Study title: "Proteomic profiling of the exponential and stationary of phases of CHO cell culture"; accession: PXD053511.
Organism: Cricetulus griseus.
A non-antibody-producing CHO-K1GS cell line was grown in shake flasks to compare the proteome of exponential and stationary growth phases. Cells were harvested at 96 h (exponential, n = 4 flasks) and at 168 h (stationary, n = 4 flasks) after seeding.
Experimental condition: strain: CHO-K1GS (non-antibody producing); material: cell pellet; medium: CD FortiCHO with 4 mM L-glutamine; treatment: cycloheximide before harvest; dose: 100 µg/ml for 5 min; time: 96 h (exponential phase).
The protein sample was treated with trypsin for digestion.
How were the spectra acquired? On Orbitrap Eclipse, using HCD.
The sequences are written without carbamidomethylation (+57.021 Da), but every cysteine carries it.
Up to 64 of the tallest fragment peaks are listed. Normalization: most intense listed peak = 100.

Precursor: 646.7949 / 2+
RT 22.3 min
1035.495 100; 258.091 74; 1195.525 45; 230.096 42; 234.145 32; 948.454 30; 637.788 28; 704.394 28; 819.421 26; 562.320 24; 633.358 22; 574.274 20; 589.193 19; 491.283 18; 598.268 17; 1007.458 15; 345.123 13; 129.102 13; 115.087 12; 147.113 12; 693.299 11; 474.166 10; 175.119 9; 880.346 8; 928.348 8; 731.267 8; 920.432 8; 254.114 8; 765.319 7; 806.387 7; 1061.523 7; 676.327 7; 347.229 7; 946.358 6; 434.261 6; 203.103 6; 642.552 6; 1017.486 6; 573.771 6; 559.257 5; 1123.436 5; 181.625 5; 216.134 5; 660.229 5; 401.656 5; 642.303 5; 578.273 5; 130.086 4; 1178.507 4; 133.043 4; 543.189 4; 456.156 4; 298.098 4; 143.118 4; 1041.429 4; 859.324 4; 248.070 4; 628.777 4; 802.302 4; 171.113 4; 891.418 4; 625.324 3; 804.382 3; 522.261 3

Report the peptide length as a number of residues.
13 residues in total.

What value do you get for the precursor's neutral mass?
Applying (m/z − 1.00728) × 2 yields 1291.575 Da.

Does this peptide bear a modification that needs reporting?
Modifications to report: none.

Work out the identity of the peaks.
{"147.113": "y1", "234.145": "y2", "347.229": "y3", "434.261": "y4", "491.283": "y5", "562.320": "y6", "633.358": "y7", "704.394": "y8", "819.421": "y9", "1035.495": "y11", "1195.525": "y12", "598.268": "y12++", "258.091": "b2", "345.123": "b3", "474.166": "b4", "589.193": "b5", "660.229": "b6", "731.267": "b7", "802.302": "b8", "859.324": "b9", "946.358": "b10", "129.102": "y1-H2O", "130.086": "y1-NH3", "216.134": "y2-H2O", "1017.486": "y11-H2O", "1178.507": "y12-NH3", "456.156": "b4-H2O", "928.348": "b10-H2O", "1041.429": "b11-H2O", "230.096": "a2", "637.788": "p-H2O++", "248.070": "internal CS", "133.043": "imm. C(cam)"}

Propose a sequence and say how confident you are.
PCSEDAAAGSISK
Certainty: 0.99

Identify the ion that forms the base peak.
m/z 1035.495 is labelled y11, which refers to the last 11 residues (SEDAAAGSISK), charge 1+.

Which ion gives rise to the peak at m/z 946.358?
At m/z 946.358: b10, corresponding to the first 10 residues (PCSEDAAAGS), charge 1+.

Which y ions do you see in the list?
y1, y2, y3, y4, y5, y6, y7, y8, y9, y11 and y12.

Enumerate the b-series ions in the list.
b2, b3, b4, b5, b6, b7, b8, b9 and b10.